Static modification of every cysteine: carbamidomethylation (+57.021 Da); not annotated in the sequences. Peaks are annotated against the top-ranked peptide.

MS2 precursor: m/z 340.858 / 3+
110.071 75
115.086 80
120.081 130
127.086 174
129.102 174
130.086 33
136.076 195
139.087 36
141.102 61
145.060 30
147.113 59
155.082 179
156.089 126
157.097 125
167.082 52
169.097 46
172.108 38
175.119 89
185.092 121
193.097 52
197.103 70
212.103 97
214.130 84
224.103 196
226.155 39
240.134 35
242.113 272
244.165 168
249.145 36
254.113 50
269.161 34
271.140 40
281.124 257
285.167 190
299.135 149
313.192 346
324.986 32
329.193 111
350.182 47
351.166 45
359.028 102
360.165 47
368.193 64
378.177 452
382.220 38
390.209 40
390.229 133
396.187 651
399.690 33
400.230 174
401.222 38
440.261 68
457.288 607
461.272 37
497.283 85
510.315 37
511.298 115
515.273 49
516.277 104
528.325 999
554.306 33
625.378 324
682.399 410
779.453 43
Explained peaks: y1 147.113; y2 244.165; y4 457.288; y5 528.325; y6 625.378; y6++ 313.192; y7 682.399; y8 779.453; y8++ 390.229; b2 185.092; b3 242.113; b5 396.187; y1-H2O 129.102; y1-NH3 130.086; y2-H2O 226.155; y4-NH3 440.261; y5-NH3 511.298; b2-H2O 167.082; b3-H2O 224.103; b5-H2O 378.177; a2 157.097; a5 368.193; int GP-CO 127.086; int PA-CO 141.102; int SG 145.060; int GP 155.082; int PA 169.097; int GPG 212.103; int GR 214.130; int AGR 285.167; int SGPG 299.135; int PAGR 382.220
Hits:
  PSGPGPAGRPK [99%]
Mods: none
Elemental formula: C44H73N15O13
Calculated monoisotopic mass: 1019.5512 Da
Share of listed intensity explained: 73%
Backbone bonds with an ion: 8 of 10
Measured neutral mass: 1019.552 Da

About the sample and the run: Biological source: Homo sapiens. Conditions of this sample: clinical group: histologically normal; time: adult; material: frontal cortex; extract: basic reversed-phase peptide fractionation; method: basic reversed-phase fractionation, LTQ Orbitrap Elite; fraction: 03. Protein digestion was performed with trypsin. MS/MS fragmentation: HCD.